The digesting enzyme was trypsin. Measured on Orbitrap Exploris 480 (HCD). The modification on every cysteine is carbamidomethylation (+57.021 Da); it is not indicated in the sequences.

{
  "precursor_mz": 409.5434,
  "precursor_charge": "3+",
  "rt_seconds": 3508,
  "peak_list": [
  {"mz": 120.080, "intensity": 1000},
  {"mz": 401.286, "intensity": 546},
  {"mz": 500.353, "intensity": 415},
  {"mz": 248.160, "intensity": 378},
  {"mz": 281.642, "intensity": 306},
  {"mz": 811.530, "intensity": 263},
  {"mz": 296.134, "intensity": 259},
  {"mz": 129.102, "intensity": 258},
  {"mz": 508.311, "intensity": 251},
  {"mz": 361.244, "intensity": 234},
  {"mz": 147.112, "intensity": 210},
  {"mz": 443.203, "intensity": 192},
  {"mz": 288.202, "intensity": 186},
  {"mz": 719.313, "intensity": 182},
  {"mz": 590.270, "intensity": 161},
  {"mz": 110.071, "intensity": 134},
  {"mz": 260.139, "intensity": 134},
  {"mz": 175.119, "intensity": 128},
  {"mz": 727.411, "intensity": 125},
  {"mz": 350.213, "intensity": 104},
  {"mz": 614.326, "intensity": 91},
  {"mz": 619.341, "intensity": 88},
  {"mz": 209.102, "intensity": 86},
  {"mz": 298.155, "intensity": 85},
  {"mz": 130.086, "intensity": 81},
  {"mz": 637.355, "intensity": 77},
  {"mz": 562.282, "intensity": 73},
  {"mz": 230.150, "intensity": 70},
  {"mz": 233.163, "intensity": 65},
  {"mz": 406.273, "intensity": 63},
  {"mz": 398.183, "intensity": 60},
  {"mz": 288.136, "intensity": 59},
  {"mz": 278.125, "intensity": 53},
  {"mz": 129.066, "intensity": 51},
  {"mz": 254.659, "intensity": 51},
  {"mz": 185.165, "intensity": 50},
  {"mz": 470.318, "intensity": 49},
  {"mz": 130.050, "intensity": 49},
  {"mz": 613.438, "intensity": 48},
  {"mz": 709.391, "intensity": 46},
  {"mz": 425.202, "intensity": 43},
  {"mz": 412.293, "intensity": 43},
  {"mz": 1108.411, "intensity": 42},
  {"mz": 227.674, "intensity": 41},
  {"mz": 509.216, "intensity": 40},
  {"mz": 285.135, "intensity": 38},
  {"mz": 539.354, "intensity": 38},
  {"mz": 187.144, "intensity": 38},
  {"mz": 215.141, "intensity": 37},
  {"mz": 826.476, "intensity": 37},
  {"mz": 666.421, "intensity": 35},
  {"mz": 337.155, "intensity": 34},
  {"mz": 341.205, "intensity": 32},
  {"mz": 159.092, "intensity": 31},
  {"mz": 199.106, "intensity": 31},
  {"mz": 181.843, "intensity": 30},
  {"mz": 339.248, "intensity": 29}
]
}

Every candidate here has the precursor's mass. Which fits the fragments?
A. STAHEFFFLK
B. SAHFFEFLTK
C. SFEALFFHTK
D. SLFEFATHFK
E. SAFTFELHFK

SAHFFEFLTK, candidate B. Matched b and y ions: 2 for A, 10 for B, 2 for C, 1 for D and 1 for E.

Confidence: secure, 99%
Labelled peaks: 110.071 imm H; 120.080 imm F; 129.102 y1-H2O; 130.086 y1-NH3; 147.112 y1; 209.102 internal AH; 230.150 y2-H2O; 248.160 y2; 254.659 y4 2+; 278.125 b3-H2O; 285.135 internal HF; 296.134 b3; 361.244 y3; 443.203 b4; 508.311 y4; 590.270 b5; 619.341 y5-H2O; 637.355 y5; 719.313 b6